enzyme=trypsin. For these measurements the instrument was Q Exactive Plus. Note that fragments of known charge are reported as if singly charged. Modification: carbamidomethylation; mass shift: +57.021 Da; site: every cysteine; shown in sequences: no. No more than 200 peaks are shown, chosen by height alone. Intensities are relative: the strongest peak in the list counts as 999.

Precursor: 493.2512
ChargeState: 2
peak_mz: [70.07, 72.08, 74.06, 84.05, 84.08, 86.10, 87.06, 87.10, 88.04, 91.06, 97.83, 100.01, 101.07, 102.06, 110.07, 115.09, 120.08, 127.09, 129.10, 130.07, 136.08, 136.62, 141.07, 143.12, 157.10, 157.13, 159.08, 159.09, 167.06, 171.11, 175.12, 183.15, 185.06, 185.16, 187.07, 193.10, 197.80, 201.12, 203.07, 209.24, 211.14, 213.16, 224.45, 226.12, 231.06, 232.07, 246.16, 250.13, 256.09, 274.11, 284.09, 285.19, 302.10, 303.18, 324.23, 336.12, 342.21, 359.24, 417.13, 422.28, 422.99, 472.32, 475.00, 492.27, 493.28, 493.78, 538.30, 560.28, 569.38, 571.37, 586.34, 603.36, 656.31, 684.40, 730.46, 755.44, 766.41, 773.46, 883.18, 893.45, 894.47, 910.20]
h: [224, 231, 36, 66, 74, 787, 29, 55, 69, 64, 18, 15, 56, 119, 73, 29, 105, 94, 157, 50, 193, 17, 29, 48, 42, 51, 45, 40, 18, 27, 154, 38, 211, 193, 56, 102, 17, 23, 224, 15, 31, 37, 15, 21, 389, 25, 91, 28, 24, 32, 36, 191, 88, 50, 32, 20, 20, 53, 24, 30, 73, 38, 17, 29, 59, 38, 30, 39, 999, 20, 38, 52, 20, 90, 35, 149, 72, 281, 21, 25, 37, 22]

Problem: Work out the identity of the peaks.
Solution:
175.12,y1 +R
246.16,y2 +A
359.24,y3 +L
472.32,y4 +L
569.38,y5 +P
285.19,y5^2
684.40,y6 +D
755.44,y7 +A
231.06,b2 +DD
302.10,b3 +A
417.13,b4 +D
342.21,y3-NH3
284.09,b3-H2O
88.04,a1
203.07,a2
274.11,a3
159.08,internal-DA-CO
183.15,internal-PL-CO
187.07,internal-DA
211.14,internal-PL
324.23,internal-PLL
70.07,immonium P
86.10,immonium L/I
87.10,immonium L/I isotope
232.07,b2 isotope

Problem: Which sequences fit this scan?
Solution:
1) DDADPLLAR (0.99)

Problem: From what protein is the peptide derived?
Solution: 3-hydroxyisobutyryl-CoA hydrolase (fadB_1, A0A0C6ENP8), residues 264 to 272; the same sequence is also encoded elsewhere (other genes: 5).